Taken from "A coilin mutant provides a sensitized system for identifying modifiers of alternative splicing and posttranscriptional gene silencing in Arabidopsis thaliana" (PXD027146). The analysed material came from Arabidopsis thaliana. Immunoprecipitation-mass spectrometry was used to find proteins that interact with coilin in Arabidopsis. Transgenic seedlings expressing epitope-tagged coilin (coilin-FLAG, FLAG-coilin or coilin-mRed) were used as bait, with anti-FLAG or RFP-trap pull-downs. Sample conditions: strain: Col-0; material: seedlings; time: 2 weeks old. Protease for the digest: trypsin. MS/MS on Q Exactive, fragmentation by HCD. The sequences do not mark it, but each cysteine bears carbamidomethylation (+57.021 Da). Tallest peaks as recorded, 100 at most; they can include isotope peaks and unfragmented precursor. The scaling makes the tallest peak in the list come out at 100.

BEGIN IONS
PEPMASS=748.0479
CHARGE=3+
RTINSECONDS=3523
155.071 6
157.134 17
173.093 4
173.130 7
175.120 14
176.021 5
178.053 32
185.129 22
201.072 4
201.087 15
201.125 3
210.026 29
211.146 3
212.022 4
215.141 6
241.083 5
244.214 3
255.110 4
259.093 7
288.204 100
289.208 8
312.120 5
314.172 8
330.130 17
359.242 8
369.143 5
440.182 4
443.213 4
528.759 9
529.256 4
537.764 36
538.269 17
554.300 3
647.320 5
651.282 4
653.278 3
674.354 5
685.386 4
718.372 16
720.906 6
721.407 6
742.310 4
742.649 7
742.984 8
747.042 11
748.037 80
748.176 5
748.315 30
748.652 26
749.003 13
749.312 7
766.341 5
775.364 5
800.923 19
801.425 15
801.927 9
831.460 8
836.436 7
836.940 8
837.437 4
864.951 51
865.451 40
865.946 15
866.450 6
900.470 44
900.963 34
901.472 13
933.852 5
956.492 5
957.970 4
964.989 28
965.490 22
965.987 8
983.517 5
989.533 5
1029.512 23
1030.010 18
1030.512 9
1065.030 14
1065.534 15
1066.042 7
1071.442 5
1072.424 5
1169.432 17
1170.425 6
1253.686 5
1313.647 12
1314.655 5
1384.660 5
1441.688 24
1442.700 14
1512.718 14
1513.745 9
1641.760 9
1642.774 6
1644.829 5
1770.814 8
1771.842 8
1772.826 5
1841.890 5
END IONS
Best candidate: IAEEAGACAVMALERVPADIR - 0.99
Calculated monoisotopic mass: 2241.1246 Da
Precursor mass error: -1.2 ppm
Share of listed intensity explained: 48%
Backbone bonds with an ion: 11 of 20
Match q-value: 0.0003
Residues the ladder does not order: V10-D19
Assigned peaks:
mz,ion
175.120,y1
288.204,y2
685.386,y12^2+
720.906,y13^2+
800.923,y14^2+
836.436,y15^2+
864.951,y16^2+
900.470,y17^2+
964.989,y18^2+
1029.512,y19^2+
1065.030,y20^2+
185.129,b2
314.172,b3
443.213,b4
554.300,y5-17
157.134,a2
173.093,internal-AE-28
201.087,internal-AE
241.083,internal-EE-18
259.093,internal-EE
312.120,internal-AEE-18
330.130,internal-AEE
289.208,y2 isotope
721.407,y13^2+ isotope
801.425,y14^2+ isotope
801.927,y14^2+ 2nd isotope
836.940,y15^2+ isotope
837.437,y15^2+ 2nd isotope
865.451,y16^2+ isotope
865.946,y16^2+ 2nd isotope
866.450,y16^2+ 3rd isotope
965.490,y18^2+ isotope
965.987,y18^2+ 2nd isotope
1030.010,y19^2+ isotope
1030.512,y19^2+ 2nd isotope
1065.534,y20^2+ isotope
1066.042,y20^2+ 2nd isotope